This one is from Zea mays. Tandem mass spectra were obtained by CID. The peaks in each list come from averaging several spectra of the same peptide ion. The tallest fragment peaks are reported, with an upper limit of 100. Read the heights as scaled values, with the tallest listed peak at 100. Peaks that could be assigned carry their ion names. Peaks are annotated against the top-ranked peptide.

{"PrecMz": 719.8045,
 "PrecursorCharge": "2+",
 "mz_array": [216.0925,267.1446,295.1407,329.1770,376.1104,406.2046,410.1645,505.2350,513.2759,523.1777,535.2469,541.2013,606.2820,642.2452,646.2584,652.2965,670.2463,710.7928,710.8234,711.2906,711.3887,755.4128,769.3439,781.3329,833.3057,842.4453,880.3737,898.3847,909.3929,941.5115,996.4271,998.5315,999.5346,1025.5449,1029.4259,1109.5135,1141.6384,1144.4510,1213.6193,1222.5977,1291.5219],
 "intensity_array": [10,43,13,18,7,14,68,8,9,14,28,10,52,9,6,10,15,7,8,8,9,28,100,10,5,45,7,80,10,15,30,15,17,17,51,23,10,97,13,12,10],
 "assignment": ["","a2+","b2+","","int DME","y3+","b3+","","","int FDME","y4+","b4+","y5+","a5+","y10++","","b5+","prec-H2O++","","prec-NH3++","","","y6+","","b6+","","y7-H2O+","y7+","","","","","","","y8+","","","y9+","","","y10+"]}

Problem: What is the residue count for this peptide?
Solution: 11 residues long.

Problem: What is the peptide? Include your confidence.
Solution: FFDMEYAEC[+57.0215]VK - almost certain, 99%

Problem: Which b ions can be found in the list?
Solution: b2, b3, b4, b5 and b6.